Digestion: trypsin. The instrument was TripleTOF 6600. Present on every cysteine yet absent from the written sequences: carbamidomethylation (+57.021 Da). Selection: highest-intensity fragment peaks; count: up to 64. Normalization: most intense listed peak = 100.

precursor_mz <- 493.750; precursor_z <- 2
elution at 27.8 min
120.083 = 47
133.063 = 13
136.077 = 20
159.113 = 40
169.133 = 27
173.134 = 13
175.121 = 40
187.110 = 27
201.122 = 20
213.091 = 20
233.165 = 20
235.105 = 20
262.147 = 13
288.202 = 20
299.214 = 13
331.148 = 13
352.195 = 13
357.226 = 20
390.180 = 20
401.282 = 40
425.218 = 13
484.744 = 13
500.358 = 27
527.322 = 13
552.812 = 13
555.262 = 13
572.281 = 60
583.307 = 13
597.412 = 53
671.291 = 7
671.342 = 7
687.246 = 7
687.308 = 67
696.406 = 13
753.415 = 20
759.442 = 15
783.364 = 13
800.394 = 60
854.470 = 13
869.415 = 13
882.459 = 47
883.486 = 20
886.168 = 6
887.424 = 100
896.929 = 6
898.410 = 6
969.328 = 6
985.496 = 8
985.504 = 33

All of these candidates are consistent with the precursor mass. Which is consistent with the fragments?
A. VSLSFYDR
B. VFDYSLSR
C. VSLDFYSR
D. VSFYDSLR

Answer: C
Totals of matched b and y ions: 5 for A, 3 for B, 8 for C and 5 for D.

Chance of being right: 99%
Explained peaks: [(120.083, "immonium F"), (136.077, "immonium Y"), (159.113, "a2"), (175.121, "y1"), (187.110, "b2"), (262.147, "y2"), (425.218, "y3"), (484.744, "precursor-H2O²⁺"), (555.262, "y4-NH3"), (572.281, "y4"), (687.308, "y5"), (783.364, "y6-NH3"), (800.394, "y6"), (869.415, "y7-H2O"), (887.424, "y7")]
Apparently also in the isolation window: SLRPELGEPVILR (3+, m/z 493.63): b2 201.122, y2 288.202, b3 357.226, y4 500.358, y5 597.412, b6 696.406